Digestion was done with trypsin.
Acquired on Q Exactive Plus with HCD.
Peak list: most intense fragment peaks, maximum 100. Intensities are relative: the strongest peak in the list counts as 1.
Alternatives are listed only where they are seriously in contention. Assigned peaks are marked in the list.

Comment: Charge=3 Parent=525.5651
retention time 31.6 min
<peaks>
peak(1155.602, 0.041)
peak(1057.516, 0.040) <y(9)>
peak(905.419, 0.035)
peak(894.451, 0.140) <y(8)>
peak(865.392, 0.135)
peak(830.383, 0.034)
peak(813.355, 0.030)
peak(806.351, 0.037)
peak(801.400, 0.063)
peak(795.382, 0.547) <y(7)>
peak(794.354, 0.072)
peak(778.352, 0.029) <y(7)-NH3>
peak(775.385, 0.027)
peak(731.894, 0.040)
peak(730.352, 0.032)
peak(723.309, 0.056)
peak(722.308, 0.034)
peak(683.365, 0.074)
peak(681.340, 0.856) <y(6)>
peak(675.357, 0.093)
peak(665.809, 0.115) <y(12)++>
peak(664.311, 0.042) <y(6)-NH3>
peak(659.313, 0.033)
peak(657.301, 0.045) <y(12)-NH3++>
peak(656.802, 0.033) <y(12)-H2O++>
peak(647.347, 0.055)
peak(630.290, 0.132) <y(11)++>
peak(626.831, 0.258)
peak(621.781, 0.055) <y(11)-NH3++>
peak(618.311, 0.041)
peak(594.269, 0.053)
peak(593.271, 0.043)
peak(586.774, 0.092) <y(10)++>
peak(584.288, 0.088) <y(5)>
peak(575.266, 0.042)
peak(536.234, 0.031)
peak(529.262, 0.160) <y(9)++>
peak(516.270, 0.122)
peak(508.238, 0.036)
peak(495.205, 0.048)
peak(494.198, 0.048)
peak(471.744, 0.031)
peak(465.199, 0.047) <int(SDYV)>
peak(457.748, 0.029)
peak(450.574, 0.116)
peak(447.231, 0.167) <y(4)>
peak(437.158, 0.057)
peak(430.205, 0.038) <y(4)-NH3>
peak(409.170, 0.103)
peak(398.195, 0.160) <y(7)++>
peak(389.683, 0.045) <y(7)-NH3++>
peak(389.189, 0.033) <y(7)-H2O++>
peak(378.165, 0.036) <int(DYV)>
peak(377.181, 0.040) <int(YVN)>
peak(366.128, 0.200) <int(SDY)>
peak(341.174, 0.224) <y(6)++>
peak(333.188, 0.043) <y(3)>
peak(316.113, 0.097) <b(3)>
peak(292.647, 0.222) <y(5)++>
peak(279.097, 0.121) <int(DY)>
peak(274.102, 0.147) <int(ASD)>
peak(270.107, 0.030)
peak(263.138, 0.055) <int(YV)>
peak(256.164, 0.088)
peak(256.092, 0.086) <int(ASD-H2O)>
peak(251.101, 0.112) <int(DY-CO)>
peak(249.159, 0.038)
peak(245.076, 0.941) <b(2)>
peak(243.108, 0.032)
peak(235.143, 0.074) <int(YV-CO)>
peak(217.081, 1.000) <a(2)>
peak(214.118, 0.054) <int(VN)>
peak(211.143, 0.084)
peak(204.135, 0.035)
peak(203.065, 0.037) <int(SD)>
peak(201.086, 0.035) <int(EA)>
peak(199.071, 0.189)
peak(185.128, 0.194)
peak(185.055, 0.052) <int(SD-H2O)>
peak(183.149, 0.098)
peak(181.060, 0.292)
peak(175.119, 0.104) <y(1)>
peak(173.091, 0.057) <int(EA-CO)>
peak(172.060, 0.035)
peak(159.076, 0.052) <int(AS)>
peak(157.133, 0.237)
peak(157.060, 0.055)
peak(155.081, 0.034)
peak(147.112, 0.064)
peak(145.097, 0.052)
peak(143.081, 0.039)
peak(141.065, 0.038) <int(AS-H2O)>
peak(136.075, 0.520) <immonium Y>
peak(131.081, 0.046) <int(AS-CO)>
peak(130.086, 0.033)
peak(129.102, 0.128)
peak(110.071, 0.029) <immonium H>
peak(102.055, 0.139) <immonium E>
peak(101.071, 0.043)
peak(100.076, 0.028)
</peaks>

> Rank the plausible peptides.
DEASDYVNPHNSAR
Match confidence: 99%

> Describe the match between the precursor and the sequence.
The theoretical value, m/z 525.5658, yields a relative error of -1.4 ppm.

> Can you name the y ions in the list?
y1, y3, y4, y5, y6, y7, y8, y9, y10, y11 and y12.

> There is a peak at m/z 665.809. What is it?
It is y(12)++ at m/z 665.809: the last 12 residues (ASDYVNPHNSAR), charge 2+.